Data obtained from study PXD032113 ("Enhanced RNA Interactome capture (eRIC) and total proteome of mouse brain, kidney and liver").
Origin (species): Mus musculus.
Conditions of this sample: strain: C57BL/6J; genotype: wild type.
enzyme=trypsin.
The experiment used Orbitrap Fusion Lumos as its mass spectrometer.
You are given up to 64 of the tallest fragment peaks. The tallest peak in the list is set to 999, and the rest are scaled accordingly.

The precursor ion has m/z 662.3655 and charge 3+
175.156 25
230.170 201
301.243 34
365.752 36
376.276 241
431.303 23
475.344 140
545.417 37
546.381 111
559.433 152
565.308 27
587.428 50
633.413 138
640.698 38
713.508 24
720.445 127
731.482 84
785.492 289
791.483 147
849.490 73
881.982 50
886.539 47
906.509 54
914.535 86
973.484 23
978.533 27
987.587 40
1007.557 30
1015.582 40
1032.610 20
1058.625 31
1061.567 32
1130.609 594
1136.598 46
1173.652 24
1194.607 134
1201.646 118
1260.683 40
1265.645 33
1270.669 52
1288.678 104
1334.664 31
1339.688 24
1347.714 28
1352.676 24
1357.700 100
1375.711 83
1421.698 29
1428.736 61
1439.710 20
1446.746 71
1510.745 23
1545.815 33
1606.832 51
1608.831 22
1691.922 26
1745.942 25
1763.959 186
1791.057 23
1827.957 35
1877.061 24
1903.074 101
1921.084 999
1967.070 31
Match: [TMT6plex]-K[TMT6plex]M[Oxidation]DETDASSAVK[TMT6plex] (confidence 99%)
Explained intensity: 58%
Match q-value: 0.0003
Species: Mus musculus
Precursor neutral mass: 1984.075 Da
Order not shown by the fragments: M2-D3
Matched peaks: {"230.17": "intact tag", "376.28": "y1", "475.34": "y2", "546.38": "y3", "559.43": "a1", "587.43": "b1", "633.41": "y4", "720.45": "y5", "785.49": "b3-CH4SO", "791.48": "y6", "849.49": "b3", "906.51": "y7", "914.54": "b4-CH4SO", "978.53": "b4", "1007.56": "y8", "1015.58": "b5-CH4SO", "1061.57": "b5-H2O", "1130.61": "b6-CH4SO", "1136.60": "y9", "1194.61": "b6", "1201.65": "b7-CH4SO", "1265.65": "b7", "1288.68": "b8-CH4SO", "1334.66": "b8-H2O", "1352.68": "b8", "1375.71": "b9-CH4SO", "1421.70": "b9-H2O", "1439.71": "b9", "1446.75": "b10-CH4SO", "1510.75": "b10", "1545.82": "b11-CH4SO"}